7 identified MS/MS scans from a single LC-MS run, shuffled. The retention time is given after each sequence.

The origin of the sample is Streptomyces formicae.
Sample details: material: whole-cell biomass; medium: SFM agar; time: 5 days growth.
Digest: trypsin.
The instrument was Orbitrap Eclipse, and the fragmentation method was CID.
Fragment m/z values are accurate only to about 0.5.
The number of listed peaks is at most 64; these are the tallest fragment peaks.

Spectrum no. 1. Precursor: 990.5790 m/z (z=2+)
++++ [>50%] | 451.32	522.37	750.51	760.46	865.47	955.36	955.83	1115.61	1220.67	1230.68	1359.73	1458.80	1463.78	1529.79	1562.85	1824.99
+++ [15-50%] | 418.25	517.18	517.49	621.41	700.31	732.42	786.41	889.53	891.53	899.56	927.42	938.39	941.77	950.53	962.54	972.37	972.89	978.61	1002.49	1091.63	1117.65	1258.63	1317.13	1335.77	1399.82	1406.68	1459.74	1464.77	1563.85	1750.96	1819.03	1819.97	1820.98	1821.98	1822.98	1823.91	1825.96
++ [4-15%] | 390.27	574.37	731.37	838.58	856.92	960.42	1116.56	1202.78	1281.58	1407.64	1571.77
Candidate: (tmtpro)-IVGADELIDEVAK(tmtpro)
Confidence: 0.99
Other possibilities: none in contention
Labelled peaks: 1230.68 [b9+] | 1562.85 [y12+] | 1458.80 [b11+] | 760.46 [b5+] | 1220.67 [y8+] | 1463.78 [y11+] | 750.51 [y4+] | 865.47 [y5+] | 451.32 [y1+] | 522.37 [y2+] | 1529.79 [b12+] | 1115.61 [b8+] | 1359.73 [b10+] | 418.25 [b1+] | 978.61 [y6+] | 889.53 [b6+] | 1002.49 [b7+] | 1335.77 [y9+] | 621.41 [y3+] | 1406.68 [y10+] | 1464.77 [y11+ isotope] | 1563.85 [y12+ isotope] | 1091.63 [y7+] | 517.49 [b2+] | 1459.74 [b11+ isotope] | 574.37 [b3+] | 390.27 [a1+] | 1116.56 [b8+ isotope] | 1407.64 [y10+ isotope] | 1202.78 [y8-H2O+ or a9+]
Elution time: 91.3 minutes

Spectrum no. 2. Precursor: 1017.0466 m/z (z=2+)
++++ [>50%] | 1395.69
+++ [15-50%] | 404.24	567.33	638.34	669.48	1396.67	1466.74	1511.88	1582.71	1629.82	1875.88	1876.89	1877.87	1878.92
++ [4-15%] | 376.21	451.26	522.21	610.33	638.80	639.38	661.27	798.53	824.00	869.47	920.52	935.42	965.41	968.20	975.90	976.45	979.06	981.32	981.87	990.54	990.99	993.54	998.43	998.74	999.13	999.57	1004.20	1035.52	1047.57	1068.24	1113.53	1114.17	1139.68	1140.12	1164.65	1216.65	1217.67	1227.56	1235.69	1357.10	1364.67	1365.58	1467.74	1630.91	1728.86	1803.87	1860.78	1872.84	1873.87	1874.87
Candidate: (tmtpro)-VYAPANDEAEFAK(tmtpro)
Confidence: 0.99
Other possibilities: none in contention
Labelled peaks: 1395.69 [y10+] | 638.34 [b3+] | 1629.82 [y12+] | 1466.74 [y11+] | 567.33 [b2+] | 1582.71 [b12+] | 404.24 [b1+] | 1396.67 [y10+ isotope] | 669.48 [y3+] | 1235.69 [b9+] | 1364.67 [b10+] | 798.53 [y4+] | 998.43 [y6+] | 451.26 [y1+] | 1035.52 [b7+] | 1217.67 [b9-H2O+] | 869.47 [y5+] | 1113.53 [y7+] | 522.21 [y2+] | 1227.56 [y8+] | 1467.74 [y11+ isotope] | 1164.65 [b8+] | 376.21 [a1+] | 920.52 [b6+] | 610.33 [a3+] | 1630.91 [y12+ isotope] | 1365.58 [b10+ isotope]
Elution time: 67.5 minutes

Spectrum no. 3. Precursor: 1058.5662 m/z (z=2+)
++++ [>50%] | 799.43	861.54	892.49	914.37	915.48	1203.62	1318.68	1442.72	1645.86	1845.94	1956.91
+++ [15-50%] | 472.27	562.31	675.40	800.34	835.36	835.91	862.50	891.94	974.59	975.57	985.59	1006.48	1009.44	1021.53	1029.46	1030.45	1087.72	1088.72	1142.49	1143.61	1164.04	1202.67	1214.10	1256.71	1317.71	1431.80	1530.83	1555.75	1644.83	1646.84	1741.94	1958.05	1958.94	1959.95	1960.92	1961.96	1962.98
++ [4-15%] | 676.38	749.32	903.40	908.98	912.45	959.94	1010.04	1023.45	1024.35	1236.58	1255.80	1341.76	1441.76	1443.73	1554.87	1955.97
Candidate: (tmtpro)-AGELWLLDDLVDAEPR
Confidence: 0.99
Other possibilities: none in contention
Labelled peaks: 914.37 [y8+] | 799.43 [y7+] | 861.54 [b5+] | 472.27 [y4+] | 1317.71 [b9+] | 675.40 [b4+] | 562.31 [b3+] | 974.59 [b6+] | 1202.67 [b8+] | 975.57 [b6+ isotope] | 1644.83 [b12+] | 1029.46 [y9+] | 1142.49 [y10+] | 1087.72 [b7+] | 1554.87 [y13+] | 1255.80 [y11+] | 1441.76 [y12+] | 676.38 [b4+ isotope]
Elution time: 106.8 minutes

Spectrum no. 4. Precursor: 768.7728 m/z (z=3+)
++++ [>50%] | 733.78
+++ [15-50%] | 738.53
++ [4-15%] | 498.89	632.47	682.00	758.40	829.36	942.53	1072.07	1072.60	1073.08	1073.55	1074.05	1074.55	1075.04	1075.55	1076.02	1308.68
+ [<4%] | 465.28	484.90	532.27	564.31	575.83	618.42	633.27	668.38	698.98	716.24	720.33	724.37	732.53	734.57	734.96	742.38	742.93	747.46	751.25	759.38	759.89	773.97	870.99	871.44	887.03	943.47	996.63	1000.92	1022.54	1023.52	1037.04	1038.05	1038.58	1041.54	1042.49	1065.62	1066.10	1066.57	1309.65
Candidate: (tmtpro)-C(cam)VK(tmtpro)PGLVLAPEGAGGDR
Confidence: 0.99
Other possibilities: none in contention
Labelled peaks: 738.53 [b8++] | 682.00 [b7++] | 1075.55 [b4-H2O+] | 498.89 [b3++] | 632.47 [b6++] | 1308.68 [y14+] | 758.40 [y8+] | 942.53 [y10+] | 829.36 [y9+] | 1309.65 [y14+ isotope] | 532.27 [y6+] | 1041.54 [y11+] | 1066.10 [b16++] | 773.97 [b9++] | 759.38 [y8+ isotope] | 887.03 [b11++] | 575.83 [b5++] | 943.47 [y10+ isotope] | 1042.49 [y11+ isotope]
Elution time: 67.2 minutes

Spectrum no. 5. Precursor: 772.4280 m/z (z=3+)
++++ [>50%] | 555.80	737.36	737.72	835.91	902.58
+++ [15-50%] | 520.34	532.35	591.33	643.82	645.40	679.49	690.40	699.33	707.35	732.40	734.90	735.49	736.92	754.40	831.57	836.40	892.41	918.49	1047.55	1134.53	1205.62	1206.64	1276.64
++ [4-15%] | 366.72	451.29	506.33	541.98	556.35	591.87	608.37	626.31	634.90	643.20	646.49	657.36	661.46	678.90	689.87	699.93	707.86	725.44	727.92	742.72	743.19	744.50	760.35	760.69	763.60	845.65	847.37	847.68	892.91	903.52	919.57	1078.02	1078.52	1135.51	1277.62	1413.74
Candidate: (tmtpro)-GVSLAVAHAASEASDLPLFR
Confidence: 0.99
Other possibilities: none in contention
Labelled peaks: 555.80 [b9++] | 902.58 [b7+] | 835.91 [b15++] | 1205.62 [y11+] | 645.40 [y5+] | 591.33 [b10++] | 520.34 [a3+ or b8++] | 1134.53 [y10+] | 732.40 [b5+] | 892.41 [b16++] | 918.49 [y8+] | 1276.64 [y12+] | 690.40 [b12-H2O++] | 699.33 [b12++] | 532.35 [y4+] | 734.90 [b13++] | 1047.55 [y9+] | 1206.64 [y11+ isotope] | 707.35 [y13++] | 831.57 [b6+] | 1277.62 [y12+ isotope] | 847.37 [y7+] | 903.52 [b7+ isotope] | 760.35 [y6+] | 634.90 [b11++] | 1135.51 [y10+ isotope] | 743.19 [y14++] | 1413.74 [y13+] | 661.46 [b4+] | 366.72 [b5++] | 919.57 [y8+ isotope] | 646.49 [y5+ isotope]
Elution time: 93.5 minutes

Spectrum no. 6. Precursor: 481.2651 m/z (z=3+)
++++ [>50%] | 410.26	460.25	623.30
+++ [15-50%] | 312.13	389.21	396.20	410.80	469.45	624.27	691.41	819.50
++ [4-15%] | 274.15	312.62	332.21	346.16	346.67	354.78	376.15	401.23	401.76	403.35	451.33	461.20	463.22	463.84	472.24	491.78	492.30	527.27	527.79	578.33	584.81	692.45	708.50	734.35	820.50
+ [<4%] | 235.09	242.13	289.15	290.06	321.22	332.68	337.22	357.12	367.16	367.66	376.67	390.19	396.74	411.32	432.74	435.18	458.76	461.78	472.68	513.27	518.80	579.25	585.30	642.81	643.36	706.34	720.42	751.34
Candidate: LHLVDLQYADVR
Confidence: 0.99
Other possibilities: none in contention
Labelled peaks: 623.30 [y5+] | 410.26 [b7++] | 460.25 [y4+] | 312.13 [y5++] | 819.50 [b7+] | 389.21 [y3+] | 624.27 [y5+ isotope] | 691.41 [b6+] | 527.27 [b9++] | 491.78 [b8++] | 346.16 [b6++ or b3-H2O+] | 578.33 [b5+] | 376.15 [y6++] | 274.15 [y2+] | 461.20 [y4+ isotope] | 820.50 [b7+ isotope] | 463.22 [b4+] | 584.81 [b10++] | 692.45 [b6+ isotope] | 432.74 [y7++] | 390.19 [y3+ isotope] | 579.25 [b5+ isotope] | 751.34 [y6+]
Elution time: 67.7 minutes

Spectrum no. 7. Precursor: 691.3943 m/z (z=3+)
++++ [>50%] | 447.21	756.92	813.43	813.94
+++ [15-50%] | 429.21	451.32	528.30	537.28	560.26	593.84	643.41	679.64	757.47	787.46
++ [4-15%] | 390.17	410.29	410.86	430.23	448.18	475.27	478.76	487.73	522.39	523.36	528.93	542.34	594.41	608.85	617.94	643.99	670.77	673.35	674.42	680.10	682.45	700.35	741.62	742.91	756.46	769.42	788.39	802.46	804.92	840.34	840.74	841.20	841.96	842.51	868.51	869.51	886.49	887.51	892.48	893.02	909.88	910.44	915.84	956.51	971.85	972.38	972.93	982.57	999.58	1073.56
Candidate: (tmtpro)-GIPDDATVLVNILGTNR
Confidence: 0.99
Other possibilities: none in contention
Labelled peaks: 756.92 [b12++] | 813.43 [b13++] | 447.21 [y4+] | 643.41 [b10++] | 593.84 [b9++] | 528.30 [b8-H2O++] | 429.21 [y4-H2O+] | 560.26 [y5+] | 537.28 [b8++] | 787.46 [y7+] | 673.35 [y6+] | 841.96 [b14++] | 542.34 [y5-H2O+] | 886.49 [y8+] | 390.17 [y3+] | 1073.56 [b8+] | 999.58 [y9+] | 448.18 [y4+ isotope] | 700.35 [b11++] | 892.48 [b15++] | 475.27 [b2+] | 868.51 [y8-H2O+] | 887.51 [y8+ isotope] | 956.51 [b7-H2O+] | 769.42 [y7-H2O+] | 788.39 [y7+ isotope] | 982.57 [y9-NH3+] | 802.46 [b5+]
Elution time: 98.2 minutes